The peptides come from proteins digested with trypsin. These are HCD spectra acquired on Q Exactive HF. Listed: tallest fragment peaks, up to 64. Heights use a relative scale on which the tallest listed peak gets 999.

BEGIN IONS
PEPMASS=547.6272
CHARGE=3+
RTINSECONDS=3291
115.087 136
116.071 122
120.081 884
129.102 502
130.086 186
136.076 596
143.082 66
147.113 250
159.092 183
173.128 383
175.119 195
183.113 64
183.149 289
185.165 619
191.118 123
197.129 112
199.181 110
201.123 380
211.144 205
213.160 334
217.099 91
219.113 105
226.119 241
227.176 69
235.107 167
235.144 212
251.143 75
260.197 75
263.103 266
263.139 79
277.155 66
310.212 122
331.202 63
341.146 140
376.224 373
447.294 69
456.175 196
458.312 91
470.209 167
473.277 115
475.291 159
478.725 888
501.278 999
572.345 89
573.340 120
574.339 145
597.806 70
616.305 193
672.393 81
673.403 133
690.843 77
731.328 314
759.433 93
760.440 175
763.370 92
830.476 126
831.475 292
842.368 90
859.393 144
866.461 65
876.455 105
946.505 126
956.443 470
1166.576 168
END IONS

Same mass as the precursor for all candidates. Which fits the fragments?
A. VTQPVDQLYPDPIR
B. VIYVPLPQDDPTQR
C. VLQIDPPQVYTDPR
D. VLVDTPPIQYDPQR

Candidate B. b and y ions that find a matching peak: 3 for A, 13 for B, 2 for C and 2 for D.

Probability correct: 0.99
Ions assigned: imm(Y) (136.08) | y1 (175.12) | int(PL-CO) (183.15) | a2 (185.17) | int(VP) (197.13) | int(PL) (211.14) | b2 (213.16) | int(PQ) (226.12) | int(YV-CO) (235.14) | y4++ (251.14) | int(YV) (263.14) | int(IY) (277.16) | int(VPL) (310.21) | int(PQD) (341.15) | b3 (376.22) | a4 (447.29) | int(PQDD) (456.18) | y8-NH3++ (470.21) | int(IYVP) (473.28) | b4 (475.29) | y8++ (478.73) | y4 (501.28) | b5 (572.35) | y5 (616.31) | y6 (731.33) | y7-NH3 (842.37) | y7 (859.39) | y8 (956.44) | y10 (1166.58)